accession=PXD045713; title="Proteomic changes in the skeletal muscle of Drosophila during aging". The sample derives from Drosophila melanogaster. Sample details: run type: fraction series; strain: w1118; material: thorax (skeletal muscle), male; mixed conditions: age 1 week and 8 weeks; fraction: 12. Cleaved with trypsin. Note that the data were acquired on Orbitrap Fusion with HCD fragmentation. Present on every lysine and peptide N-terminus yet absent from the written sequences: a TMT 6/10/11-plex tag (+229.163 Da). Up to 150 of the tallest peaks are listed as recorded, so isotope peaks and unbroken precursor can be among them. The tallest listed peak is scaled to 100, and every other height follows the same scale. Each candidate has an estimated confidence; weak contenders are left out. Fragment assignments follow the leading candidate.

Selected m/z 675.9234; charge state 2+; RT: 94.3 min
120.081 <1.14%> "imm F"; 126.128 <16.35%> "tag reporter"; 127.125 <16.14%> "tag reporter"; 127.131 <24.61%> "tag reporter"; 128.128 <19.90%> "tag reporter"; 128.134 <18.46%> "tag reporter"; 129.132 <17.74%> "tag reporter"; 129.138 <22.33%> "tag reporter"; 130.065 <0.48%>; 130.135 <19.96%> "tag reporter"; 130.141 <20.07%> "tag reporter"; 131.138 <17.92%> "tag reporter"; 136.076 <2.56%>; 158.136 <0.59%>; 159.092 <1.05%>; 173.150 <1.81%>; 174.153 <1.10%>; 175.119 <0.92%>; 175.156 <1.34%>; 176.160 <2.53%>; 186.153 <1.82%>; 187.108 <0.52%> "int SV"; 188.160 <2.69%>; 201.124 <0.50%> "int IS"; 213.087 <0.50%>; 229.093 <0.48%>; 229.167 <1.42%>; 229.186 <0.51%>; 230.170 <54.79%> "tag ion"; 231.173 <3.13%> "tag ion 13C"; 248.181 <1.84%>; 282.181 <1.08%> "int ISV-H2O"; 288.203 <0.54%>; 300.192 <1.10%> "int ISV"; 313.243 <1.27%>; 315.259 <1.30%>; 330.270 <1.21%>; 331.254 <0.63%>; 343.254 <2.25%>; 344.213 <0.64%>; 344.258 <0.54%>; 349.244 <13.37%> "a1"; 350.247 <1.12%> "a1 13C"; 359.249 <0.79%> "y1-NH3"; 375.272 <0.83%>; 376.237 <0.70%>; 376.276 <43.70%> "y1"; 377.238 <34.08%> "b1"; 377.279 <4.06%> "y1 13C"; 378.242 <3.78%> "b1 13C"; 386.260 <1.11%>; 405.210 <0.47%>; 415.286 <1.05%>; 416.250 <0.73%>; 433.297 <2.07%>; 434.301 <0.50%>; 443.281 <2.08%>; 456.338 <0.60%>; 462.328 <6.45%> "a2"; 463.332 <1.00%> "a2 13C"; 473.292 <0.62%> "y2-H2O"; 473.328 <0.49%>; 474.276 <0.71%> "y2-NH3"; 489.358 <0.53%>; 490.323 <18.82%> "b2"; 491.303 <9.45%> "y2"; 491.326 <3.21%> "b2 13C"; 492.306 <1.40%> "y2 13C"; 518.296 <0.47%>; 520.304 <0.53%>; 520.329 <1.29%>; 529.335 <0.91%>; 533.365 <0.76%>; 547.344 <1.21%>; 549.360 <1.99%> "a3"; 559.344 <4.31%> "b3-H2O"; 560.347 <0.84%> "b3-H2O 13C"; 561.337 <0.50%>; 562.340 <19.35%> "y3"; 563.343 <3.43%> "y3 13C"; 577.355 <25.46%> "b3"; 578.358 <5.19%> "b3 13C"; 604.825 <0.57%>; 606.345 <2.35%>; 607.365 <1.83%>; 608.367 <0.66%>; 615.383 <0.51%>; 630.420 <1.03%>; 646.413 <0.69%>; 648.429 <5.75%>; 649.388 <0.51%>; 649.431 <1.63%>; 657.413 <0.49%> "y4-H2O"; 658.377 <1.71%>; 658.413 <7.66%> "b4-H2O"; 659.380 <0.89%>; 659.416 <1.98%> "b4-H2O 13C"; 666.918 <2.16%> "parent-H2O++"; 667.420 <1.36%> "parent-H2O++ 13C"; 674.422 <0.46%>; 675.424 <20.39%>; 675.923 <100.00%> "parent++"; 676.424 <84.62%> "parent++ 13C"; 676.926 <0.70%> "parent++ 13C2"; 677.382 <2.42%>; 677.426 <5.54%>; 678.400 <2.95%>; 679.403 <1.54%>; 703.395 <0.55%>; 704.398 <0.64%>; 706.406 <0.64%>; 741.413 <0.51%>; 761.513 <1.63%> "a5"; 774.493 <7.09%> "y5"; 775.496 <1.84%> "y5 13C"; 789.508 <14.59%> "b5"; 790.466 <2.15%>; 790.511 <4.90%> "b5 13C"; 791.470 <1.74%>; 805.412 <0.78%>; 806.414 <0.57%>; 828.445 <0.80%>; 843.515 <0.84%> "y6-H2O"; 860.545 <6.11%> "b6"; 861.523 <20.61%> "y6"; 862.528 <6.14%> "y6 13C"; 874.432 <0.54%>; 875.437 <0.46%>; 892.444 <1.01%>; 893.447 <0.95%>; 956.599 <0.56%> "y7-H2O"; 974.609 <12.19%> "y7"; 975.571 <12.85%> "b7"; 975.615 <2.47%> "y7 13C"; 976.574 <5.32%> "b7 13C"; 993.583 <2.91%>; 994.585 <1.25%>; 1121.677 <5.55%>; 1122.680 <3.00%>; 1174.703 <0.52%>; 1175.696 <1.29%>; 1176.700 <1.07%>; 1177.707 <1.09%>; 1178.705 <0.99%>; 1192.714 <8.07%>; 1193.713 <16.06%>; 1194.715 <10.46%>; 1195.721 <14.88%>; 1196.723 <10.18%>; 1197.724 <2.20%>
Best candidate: FISVIADK 99%
Formula: C58[13C]8H109N11[15N]2O16; Calculated monoisotopic mass: 1349.8324 Da; Share of listed intensity explained: 80%; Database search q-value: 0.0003; Species: Drosophila melanogaster; Observed mass: 1349.832 Da; Residues the ladder does not order: V4-I5